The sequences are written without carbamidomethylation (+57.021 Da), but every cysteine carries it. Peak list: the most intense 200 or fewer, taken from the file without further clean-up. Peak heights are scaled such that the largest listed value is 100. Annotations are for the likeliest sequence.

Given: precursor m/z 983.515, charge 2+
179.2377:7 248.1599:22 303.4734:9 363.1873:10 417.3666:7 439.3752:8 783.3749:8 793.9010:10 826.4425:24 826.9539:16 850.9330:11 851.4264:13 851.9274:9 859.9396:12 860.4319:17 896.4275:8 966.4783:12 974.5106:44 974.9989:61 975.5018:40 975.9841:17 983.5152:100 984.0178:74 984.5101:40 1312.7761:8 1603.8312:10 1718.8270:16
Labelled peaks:
| m/z | ion |
|---|---|
| 248.1599 | y2 |
| 363.1873 | y3 |
| 783.3749 | y6 |
| 826.4425 | y13++ |
| 860.4319 | b7 |
| 1603.8312 | b13 |
| 859.9396 | b14++ |
| 793.9010 | b13-NH3++ |
| 850.9330 | b14-H2O++ |
| 851.4264 | b14-NH3++ |
| 974.5106 | precursor-H2O++ |
| 974.9989 | precursor-NH3++ |
| 983.5152 | precursor++ |
| 851.9274 | b14-NH3++ isotope |
| 975.5018 | precursor-NH3++ isotope |
| 984.0178 | precursor++ isotope |
Proposed peptide: QADKFNRPIICFIDTK
Conf.: strong, 90%
Modified residues: only the fixed ones
Explained intensity: 76%
Cleavages seen: 5 of 15
Source protein: Acetyl-coenzyme A carboxylase carboxyl transferase subunit alpha (accA, A0ABM5LZV7)
Position in protein: 145-160
Taxon: Bacillus atrophaeus
Stretches of unproven order: Q1-D3, K4-R7, P8-I10, C11-I13, T15-K16

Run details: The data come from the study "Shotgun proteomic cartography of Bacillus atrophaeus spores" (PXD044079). The sample was prepared from Bacillus atrophaeus ATCC 9372. Shotgun proteomics was used to catalogue the proteome of Bacillus atrophaeus spores, a biological indicator used to test decontamination procedures. Four spore protein samples were analysed. Experimental condition: strain: ATCC 9372; material: spores; extract: SDS-PAGE single band, trypsin digest. Protease: trypsin. Measurements were performed with Q Exactive HF as the instrument.